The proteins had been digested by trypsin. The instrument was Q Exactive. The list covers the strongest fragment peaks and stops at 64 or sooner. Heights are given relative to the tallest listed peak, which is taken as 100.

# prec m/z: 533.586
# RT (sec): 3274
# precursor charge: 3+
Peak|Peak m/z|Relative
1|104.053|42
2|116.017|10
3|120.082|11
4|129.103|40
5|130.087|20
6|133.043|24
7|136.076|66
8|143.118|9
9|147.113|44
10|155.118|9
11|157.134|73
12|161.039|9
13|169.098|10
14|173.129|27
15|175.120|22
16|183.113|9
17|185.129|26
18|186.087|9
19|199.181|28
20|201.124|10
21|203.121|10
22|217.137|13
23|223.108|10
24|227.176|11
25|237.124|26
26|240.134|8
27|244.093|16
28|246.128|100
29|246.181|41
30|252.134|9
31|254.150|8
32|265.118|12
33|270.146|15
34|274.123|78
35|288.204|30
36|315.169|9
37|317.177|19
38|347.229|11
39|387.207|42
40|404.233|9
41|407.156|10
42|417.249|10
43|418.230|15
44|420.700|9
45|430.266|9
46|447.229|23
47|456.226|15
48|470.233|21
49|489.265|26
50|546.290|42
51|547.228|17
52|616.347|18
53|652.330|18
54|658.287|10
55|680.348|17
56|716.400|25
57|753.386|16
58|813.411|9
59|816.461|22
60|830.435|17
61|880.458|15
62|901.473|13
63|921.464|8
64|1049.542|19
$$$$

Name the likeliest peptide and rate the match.
C[+57.0215]ILC[+57.0215]MPATYAGDVK
Conf.: very strong, 99%
Close rivals: nothing close

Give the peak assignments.
mz,ion
104.05,M immonium
129.10,y1-H2O
130.09,y1-NH3
133.04,a1
136.08,Y immonium
147.11,y1
169.10,int(PA)
237.12,int(TY-CO)
244.09,int(AGD)
246.13,a2
246.18,y2
252.13,int(PAT-H2O)
265.12,int(TY)
270.15,int(PAT)
274.12,b2
387.21,b3
407.16,int(YAGD)
418.23,y4
489.27,y5
652.33,y6
753.39,y7
921.46,y9
Probably co-isolated: ILGQSSLANGIEEIR [z=3] - y1 175.12, b2 227.18, y2 288.20, y3 417.25, y4 546.29, y7 830.44, y8 901.47